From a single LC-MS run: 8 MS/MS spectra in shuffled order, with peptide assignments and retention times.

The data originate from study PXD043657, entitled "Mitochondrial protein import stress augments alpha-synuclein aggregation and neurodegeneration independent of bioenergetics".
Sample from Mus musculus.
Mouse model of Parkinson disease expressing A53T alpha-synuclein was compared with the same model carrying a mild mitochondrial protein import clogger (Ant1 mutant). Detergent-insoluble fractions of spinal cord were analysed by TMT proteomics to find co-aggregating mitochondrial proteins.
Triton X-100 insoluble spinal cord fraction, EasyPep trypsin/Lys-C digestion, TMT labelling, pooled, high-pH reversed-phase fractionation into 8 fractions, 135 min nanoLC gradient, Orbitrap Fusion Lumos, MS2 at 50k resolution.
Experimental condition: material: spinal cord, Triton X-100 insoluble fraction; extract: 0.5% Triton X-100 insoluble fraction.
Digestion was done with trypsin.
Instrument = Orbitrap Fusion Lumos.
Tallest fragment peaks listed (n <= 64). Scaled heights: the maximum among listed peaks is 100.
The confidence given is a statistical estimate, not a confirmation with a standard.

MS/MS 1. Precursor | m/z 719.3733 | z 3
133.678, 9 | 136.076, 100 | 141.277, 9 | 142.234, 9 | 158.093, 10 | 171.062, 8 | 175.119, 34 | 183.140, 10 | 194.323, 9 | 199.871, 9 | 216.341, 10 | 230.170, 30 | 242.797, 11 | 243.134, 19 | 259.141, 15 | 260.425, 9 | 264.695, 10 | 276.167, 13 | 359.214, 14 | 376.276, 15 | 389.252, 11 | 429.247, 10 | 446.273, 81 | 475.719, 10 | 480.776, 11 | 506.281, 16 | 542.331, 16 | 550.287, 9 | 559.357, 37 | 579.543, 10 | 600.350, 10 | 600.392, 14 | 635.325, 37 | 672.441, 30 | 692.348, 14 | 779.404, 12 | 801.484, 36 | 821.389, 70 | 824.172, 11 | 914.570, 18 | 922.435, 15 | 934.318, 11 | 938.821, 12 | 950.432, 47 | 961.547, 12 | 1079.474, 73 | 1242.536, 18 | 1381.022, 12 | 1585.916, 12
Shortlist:
- (tmt)-EFEGEEEYLEILGITR | near certain, 99%
Marked peaks: [(136.076, "Y immonium"), (158.093, "y1-17"), (175.119, "y1"), (230.170, "whole tag"), (243.134, "int. LE"), (259.141, "y2-17"), (276.167, "y2"), (359.214, "b1"), (389.252, "y3"), (429.247, "y4-17"), (446.273, "y4"), (506.281, "b2"), (542.331, "y5-17"), (559.357, "y5"), (635.325, "b3"), (672.441, "y6"), (692.348, "b4"), (801.484, "y7"), (821.389, "b5"), (914.570, "y8"), (922.435, "a6"), (950.432, "b6"), (1079.474, "b7"), (1242.536, "b8")]
Elution time: 123.8 minutes

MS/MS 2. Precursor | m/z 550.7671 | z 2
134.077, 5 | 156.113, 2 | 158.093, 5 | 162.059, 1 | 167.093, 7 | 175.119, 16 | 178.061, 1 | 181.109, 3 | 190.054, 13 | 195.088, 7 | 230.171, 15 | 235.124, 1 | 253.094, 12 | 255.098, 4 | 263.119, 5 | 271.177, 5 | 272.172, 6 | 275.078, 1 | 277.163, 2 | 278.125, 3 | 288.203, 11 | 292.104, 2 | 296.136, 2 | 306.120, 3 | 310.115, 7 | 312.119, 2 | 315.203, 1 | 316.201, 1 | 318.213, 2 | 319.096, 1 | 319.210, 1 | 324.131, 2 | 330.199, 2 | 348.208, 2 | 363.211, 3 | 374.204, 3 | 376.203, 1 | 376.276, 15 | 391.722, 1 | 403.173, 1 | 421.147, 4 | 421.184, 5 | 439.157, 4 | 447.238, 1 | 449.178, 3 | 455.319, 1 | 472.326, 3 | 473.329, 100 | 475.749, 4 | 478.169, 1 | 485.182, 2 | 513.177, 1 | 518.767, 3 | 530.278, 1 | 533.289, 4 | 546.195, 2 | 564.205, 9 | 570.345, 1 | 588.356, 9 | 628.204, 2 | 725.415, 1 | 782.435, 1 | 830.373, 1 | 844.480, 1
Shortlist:
- (ac)-M(ox)EGHDPK(tmt) | near certain, 99%
Marked peaks: [(162.059, "a1"), (167.093, "int. GH-28"), (190.054, "b1"), (195.088, "int. GH"), (230.171, "whole tag"), (253.094, "int. HD"), (255.098, "b2-64"), (306.120, "int. EGH-18"), (310.115, "int. GHD"), (312.119, "b3-64"), (319.096, "b2"), (324.131, "int. EGH"), (363.211, "y4^2"), (376.276, "y1"), (391.722, "y5^2"), (439.157, "int. EGHD"), (447.238, "y6-18^2"), (449.178, "b4-64"), (455.319, "y2-18"), (473.329, "y2"), (485.182, "a4"), (513.177, "b4"), (518.767, "parent-64^2"), (564.205, "b5-64"), (570.345, "y3-18"), (588.356, "y3"), (628.204, "b5"), (725.415, "y4"), (782.435, "y5")]
Elution time: 15.4 minutes

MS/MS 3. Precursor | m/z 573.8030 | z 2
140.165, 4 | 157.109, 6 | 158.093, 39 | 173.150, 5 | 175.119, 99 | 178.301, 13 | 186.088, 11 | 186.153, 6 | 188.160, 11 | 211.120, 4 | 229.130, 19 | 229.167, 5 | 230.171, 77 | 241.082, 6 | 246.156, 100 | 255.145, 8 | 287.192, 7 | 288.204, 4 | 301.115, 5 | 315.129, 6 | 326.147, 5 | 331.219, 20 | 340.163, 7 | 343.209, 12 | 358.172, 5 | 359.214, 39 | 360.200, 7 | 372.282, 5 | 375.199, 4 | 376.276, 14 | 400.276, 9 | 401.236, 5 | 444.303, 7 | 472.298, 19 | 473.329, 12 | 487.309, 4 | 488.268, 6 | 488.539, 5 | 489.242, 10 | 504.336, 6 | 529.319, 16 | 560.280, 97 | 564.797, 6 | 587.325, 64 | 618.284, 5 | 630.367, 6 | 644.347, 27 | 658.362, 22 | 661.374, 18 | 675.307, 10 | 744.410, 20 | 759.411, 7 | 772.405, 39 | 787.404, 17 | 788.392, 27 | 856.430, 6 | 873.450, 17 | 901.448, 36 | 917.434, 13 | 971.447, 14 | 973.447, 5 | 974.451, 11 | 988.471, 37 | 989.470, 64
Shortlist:
- (tmt)-ELDGQEAR | near certain, 99%
Marked peaks: [(157.109, "y1-18"), (158.093, "y1-17"), (175.119, "y1"), (186.088, "int. GQ"), (229.130, "y2-17"), (230.171, "whole tag"), (246.156, "y2"), (301.115, "int. DGQ"), (315.129, "int. GQE"), (331.219, "a1"), (358.172, "y3-17"), (359.214, "b1"), (375.199, "y3"), (444.303, "a2"), (472.298, "b2"), (560.280, "y5"), (564.797, "parent-18^2"), (587.325, "b3"), (644.347, "b4"), (675.307, "y6"), (744.410, "a5"), (772.405, "b5"), (788.392, "y7"), (873.450, "a6"), (901.448, "b6")]
Elution time: 24.4 minutes

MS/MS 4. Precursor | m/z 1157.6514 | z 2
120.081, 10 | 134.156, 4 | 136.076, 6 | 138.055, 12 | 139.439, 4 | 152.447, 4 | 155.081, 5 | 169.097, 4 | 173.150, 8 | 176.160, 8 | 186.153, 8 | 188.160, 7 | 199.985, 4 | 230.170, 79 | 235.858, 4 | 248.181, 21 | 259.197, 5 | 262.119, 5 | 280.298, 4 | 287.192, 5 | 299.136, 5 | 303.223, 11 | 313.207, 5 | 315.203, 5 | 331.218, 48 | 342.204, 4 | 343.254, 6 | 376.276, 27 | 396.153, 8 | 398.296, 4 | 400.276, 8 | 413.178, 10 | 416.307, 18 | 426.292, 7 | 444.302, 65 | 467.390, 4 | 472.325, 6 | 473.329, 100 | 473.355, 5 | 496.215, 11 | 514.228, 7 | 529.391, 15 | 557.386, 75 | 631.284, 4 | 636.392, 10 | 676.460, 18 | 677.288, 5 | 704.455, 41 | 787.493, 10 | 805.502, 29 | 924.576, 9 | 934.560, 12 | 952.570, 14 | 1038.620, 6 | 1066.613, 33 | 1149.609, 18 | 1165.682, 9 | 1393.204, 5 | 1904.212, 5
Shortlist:
- (tmt)-TLLFTFNVPGSGNTYPK(tmt) | near certain, 99%
Marked peaks: [(120.081, "F immonium"), (136.076, "Y immonium"), (155.081, "int. PG"), (230.170, "whole tag"), (262.119, "int. FN"), (299.136, "int. PGSG"), (303.223, "a1"), (331.218, "b1"), (376.276, "y1"), (413.178, "int. PGSGN"), (416.307, "a2"), (426.292, "b2-18"), (444.302, "b2"), (473.329, "y2"), (514.228, "int. PGSGNT"), (529.391, "a3"), (557.386, "b3"), (636.392, "y3"), (676.460, "a4"), (704.455, "b4"), (787.493, "b5-18"), (805.502, "b5"), (924.576, "a6"), (934.560, "b6-18"), (952.570, "b6"), (1038.620, "a7"), (1066.613, "b7"), (1149.609, "y9"), (1165.682, "b8")]
Elution time: 117.4 minutes

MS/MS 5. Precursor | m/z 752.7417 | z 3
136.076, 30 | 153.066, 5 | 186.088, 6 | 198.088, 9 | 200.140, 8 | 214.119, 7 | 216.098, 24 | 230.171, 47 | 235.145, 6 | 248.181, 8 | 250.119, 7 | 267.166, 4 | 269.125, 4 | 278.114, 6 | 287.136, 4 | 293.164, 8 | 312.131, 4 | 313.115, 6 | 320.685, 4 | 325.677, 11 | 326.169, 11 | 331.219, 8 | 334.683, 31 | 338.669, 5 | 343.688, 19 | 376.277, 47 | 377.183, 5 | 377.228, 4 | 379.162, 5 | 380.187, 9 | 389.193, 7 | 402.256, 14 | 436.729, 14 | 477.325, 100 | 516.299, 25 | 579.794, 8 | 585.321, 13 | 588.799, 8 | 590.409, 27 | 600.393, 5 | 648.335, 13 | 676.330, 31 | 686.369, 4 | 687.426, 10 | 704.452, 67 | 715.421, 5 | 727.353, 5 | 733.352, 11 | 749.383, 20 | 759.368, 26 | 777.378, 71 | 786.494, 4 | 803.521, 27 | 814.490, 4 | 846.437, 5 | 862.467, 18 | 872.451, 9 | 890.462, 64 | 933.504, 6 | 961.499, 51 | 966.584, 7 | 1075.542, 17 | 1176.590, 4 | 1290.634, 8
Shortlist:
- (tmt)-TANC(cam)TLANTNYVNITK(tmt) | near certain, 99%
Marked peaks: [(136.076, "Y immonium"), (186.088, "int. AN"), (198.088, "int. NT-18"), (214.119, "int. VN"), (216.098, "int. NT"), (230.171, "whole tag"), (250.119, "int. NY-28"), (269.125, "int. ANT-18"), (278.114, "int. NY"), (287.136, "int. ANT"), (331.219, "b1"), (376.277, "y1"), (377.183, "int. NYV"), (379.162, "int. TNY"), (402.256, "b2"), (477.325, "y2"), (516.299, "b3"), (590.409, "y3"), (648.335, "a4"), (676.330, "b4"), (687.426, "y4-17"), (704.452, "y4"), (749.383, "a5"), (759.368, "b5-18"), (777.378, "b5"), (786.494, "y5-17"), (803.521, "y5"), (862.467, "a6"), (872.451, "b6-18"), (890.462, "b6"), (933.504, "a7"), (961.499, "b7"), (966.584, "y6"), (1075.542, "b8"), (1176.590, "b9"), (1290.634, "b10")]
Elution time: 87.9 minutes

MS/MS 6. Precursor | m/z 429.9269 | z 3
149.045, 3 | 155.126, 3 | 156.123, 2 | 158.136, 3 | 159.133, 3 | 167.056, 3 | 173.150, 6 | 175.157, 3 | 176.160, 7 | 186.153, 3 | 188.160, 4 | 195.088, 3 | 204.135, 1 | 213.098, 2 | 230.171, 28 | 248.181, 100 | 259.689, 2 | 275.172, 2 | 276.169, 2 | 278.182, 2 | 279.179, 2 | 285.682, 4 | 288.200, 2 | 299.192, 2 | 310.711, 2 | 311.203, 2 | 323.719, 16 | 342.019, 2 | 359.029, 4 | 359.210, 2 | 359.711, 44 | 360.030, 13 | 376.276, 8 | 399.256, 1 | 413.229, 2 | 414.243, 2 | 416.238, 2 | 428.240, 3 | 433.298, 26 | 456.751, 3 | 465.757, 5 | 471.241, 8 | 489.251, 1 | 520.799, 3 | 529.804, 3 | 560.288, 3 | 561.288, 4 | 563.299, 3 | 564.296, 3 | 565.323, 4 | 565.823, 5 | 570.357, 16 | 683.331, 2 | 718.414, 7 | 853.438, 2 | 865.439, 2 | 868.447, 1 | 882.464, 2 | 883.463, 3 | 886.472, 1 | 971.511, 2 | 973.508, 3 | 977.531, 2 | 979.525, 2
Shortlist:
- (tmt)-NLFNHGK(tmt) | very likely, 90%
Marked peaks: [(230.171, "whole tag"), (285.682, "y3^2"), (376.276, "y1"), (416.238, "y5^2"), (428.240, "b5^2"), (433.298, "y2"), (456.751, "b6^2"), (570.357, "y3"), (718.414, "b4")]
Elution time: 14.0 minutes

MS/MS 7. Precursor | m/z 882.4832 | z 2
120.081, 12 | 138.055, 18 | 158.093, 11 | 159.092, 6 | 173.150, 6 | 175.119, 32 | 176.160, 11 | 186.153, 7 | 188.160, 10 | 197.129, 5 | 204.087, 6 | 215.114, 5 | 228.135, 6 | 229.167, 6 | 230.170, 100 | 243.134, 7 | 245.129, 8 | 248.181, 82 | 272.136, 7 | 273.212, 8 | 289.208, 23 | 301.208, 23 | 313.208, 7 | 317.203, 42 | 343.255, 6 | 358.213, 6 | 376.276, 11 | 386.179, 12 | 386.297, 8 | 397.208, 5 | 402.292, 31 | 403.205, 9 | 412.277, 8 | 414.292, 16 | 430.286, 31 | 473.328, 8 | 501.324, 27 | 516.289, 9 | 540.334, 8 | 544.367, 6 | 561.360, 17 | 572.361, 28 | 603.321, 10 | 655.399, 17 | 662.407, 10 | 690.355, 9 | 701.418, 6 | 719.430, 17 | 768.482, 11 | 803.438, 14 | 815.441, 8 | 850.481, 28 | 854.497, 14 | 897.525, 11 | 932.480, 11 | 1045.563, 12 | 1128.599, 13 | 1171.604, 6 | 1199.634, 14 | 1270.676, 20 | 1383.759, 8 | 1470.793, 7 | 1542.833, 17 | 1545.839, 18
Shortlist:
- (tmt)-SIAAM(ox)LELSSIGGGGR | near certain, 99%
Marked peaks: [(158.093, "y1-17"), (175.119, "y1"), (215.114, "y2-17"), (228.135, "int. IGG"), (230.170, "whole tag"), (272.136, "y3-17"), (289.208, "a1"), (317.203, "b1"), (386.179, "y5-17"), (402.292, "a2"), (403.205, "y5"), (412.277, "b2-18"), (430.286, "b2"), (473.328, "a3"), (501.324, "b3"), (516.289, "y6"), (544.367, "a4"), (572.361, "b4"), (603.321, "y7"), (655.399, "b5-64"), (690.355, "y8"), (768.482, "b6-64"), (803.438, "y9"), (850.481, "parent-64^2"), (897.525, "b7-64"), (932.480, "y10"), (1045.563, "y11"), (1128.599, "y12-64"), (1199.634, "y13-64"), (1270.676, "y14-64"), (1383.759, "y15-64")]
Elution time: 88.2 minutes

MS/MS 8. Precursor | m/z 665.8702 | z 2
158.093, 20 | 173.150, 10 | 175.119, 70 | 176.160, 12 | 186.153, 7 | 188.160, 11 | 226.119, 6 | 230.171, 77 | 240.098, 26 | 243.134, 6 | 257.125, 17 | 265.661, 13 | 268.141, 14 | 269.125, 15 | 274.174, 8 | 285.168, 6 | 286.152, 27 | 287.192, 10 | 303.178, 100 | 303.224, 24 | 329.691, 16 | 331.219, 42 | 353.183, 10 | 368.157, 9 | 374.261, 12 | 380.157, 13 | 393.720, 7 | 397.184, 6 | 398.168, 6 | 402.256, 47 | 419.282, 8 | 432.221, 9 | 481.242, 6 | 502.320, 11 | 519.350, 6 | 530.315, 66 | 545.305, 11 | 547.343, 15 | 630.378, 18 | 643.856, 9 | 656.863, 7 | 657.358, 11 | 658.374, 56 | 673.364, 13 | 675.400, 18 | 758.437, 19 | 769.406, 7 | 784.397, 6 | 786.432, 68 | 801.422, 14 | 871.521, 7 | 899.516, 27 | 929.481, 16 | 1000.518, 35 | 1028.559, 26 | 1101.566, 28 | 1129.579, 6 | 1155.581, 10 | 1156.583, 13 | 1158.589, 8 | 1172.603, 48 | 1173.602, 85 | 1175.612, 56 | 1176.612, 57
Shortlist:
- (tmt)-TAQQQLEQR | near certain, 99%
Marked peaks: [(158.093, "y1-17"), (175.119, "y1"), (230.171, "whole tag"), (243.134, "int. LE"), (257.125, "int. QQ"), (285.168, "y2-18"), (286.152, "y2-17"), (303.178, "y2"), (303.224, "a1"), (331.219, "b1"), (374.261, "a2"), (402.256, "b2"), (432.221, "y3"), (502.320, "a3"), (530.315, "b3"), (545.305, "y4"), (630.378, "a4"), (656.863, "parent-18^2"), (657.358, "parent-17^2"), (658.374, "b4"), (673.364, "y5"), (758.437, "a5"), (769.406, "b5-17"), (784.397, "y6-17"), (786.432, "b5"), (801.422, "y6"), (871.521, "a6"), (899.516, "b6"), (929.481, "y7"), (1000.518, "y8"), (1028.559, "b7")]
Elution time: 25.1 minutes